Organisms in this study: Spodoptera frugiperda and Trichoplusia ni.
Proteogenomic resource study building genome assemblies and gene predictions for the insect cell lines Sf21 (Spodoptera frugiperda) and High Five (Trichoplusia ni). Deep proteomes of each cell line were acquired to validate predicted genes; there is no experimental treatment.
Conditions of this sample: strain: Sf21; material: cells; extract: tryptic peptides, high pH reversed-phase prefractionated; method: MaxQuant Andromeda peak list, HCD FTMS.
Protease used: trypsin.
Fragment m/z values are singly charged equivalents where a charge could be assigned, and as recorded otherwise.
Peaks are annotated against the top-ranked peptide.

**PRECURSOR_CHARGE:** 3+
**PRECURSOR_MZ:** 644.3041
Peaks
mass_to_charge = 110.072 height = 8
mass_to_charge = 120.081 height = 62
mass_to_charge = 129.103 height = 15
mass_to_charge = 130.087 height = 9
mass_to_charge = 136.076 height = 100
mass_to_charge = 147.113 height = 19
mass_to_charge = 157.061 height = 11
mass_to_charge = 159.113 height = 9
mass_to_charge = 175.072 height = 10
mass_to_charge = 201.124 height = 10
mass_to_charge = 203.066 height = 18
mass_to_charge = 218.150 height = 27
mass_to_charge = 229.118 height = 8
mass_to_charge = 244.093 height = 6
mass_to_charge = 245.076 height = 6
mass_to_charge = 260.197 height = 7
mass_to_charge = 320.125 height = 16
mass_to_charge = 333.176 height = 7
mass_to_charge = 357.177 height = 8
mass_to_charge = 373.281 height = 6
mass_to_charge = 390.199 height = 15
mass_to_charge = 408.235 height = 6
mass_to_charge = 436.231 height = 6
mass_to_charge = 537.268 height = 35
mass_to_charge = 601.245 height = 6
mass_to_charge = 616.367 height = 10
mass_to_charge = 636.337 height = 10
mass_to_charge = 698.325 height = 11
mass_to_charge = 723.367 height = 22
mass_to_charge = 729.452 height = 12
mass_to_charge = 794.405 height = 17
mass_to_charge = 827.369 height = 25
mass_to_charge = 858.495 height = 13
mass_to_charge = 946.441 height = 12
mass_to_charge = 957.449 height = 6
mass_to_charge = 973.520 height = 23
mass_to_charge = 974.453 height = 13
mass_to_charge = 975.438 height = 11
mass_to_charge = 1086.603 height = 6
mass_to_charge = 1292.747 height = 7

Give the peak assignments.
110.072 immonium H
120.081 immonium F
129.103 y1-H2O
130.087 y1-NH3
136.076 immonium Y
147.113 y1
201.124 y2-NH3
218.150 y2
244.093 int. GDA
245.076 int. DE
320.125 int. FGD
333.176 y3
390.199 y4
408.235 a4
436.231 b4
537.268 y5
636.337 y6
698.325 b6
723.367 y7
794.405 y8
827.369 b7

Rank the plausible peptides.
#1 ALNHFDEFYASVFGDAK - 99%

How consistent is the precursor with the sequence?
Using the theoretical m/z of 644.3039, one obtains an error of +0.4 ppm.